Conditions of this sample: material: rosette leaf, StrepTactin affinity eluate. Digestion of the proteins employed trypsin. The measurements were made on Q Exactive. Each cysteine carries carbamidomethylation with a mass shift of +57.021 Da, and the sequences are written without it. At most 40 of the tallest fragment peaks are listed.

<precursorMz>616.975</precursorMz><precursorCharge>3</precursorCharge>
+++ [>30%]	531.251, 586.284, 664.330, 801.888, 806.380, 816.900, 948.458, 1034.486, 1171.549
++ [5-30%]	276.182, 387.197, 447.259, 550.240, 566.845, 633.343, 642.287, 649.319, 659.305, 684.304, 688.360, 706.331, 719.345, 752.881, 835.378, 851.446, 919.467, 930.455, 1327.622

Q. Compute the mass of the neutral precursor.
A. 1847.903 Da. Working: subtract the proton mass 1.00728 from the m/z, then multiply by 3.

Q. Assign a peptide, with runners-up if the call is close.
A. FVFQGVHDIFQGSPDR, 0.99

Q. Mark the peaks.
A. 387.197 (y3 +PDR); 531.251 (y5 +GS); 659.305 (y6 +Q); 806.380 (y7 +F); 919.467 (y8 +I); 1034.486 (y9 +D); 1171.549 (y10 +H); 586.284 (y10++); 1327.622 (y12 +GV); 664.330 (y12++); 801.888 (y14++ +FQ); 930.455 (b8); 642.287 (y6-NH3); 719.345 (y13-H2O++)

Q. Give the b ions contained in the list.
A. b8.

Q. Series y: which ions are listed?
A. y3, y5, y6, y7, y8, y9, y10, y12 and y14.